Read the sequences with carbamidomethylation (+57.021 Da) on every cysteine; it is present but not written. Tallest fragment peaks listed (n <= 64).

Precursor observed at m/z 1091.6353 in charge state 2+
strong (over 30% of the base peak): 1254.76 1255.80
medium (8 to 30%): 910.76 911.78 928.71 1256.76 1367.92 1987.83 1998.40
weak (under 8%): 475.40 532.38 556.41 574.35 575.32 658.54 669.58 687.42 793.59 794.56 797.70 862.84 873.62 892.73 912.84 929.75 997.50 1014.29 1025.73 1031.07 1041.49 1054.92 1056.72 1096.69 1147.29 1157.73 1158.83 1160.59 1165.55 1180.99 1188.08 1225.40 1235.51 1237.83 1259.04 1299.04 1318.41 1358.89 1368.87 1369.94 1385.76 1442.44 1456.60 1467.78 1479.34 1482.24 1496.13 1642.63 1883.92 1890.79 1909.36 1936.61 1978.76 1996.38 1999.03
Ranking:
#1 [+42.0106]-LYGVVLKLPPPAVPVTASYR: 35%
Precursor neutral mass: 2181.256 Da
Labelled peaks:
- 475.40: b4
- 556.41: b5-H2O
- 574.35: b5
- 669.58: b6-H2O
- 687.42: b6
- 793.59: y7
- 797.70: b7-H2O
- 910.76: b8-H2O
- 911.78: b8-H2O isotope
- 928.71: b8
- 929.75: b8 isotope
- 1014.29: y19++
- 1025.73: b9
- 1157.73: y11
- 1158.83: y11 isotope
- 1237.83: y12-NH3
- 1254.76: y12
- 1255.80: y12 isotope
- 1367.92: y13
- 1368.87: y13 isotope

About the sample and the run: In terms of species, the sample is from Arabidopsis thaliana. Protease for the digest: trypsin. Instrument for these spectra: LTQ Orbitrap Velos. MS2 resolution: low (0.5 m/z tolerance).